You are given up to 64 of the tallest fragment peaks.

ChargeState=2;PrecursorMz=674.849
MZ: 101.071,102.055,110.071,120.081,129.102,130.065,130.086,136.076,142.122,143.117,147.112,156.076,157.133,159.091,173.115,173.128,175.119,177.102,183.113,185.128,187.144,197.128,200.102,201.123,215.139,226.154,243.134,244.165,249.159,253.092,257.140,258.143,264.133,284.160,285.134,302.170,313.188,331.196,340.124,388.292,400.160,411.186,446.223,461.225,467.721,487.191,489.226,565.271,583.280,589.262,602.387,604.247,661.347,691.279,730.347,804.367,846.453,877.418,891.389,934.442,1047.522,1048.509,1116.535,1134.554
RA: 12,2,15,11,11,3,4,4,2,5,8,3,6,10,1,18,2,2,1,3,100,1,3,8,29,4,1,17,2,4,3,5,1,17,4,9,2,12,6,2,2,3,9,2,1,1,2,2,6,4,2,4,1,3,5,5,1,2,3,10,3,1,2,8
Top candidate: TLSLGFFHN(deam)SPK
Estimated confidence: 99%
Modifications: deamidation on N9
Molecular formula: C63H93N15O18
Bond coverage: 10 of 11
From protein: NACHT, LRR and PYD domains-containing protein 3 (Nlrp3, Q8R4B8)
Annotation: 110.071 Imm-H; 120.081 Imm-F; 129.102 y1-H2O; 130.086 y1-NH3; 147.112 y1; 173.128 int. LS-CO; 183.113 int. LS-H2O; 187.144 a2; 197.128 b2-H2O; 201.123 int. LS; 215.139 b2; 226.154 y2-H2O; 244.165 y2; 253.092 int. HN(deam); 257.140 int. FH-CO; 258.143 int. SLG; 284.160 b3-H2O; 285.134 int. FH; 302.170 b3; 313.188 y3-H2O; 331.196 y3; 340.124 int. HN(deam)S; 400.160 int. FHN(deam); 446.223 y4; 467.721 y8++; 487.191 int. FHN(deam)S; 489.226 int. GFFH; 565.271 y5-H2O; 583.280 y5; 730.347 y6; 877.418 y7; 934.442 y8; 1047.522 y9; 1116.535 y10-H2O; 1134.554 y10

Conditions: Organism of origin: Mus musculus. Proteins were digested with trypsin. Fragment spectra were generated by HCD and measured on Q Exactive HF.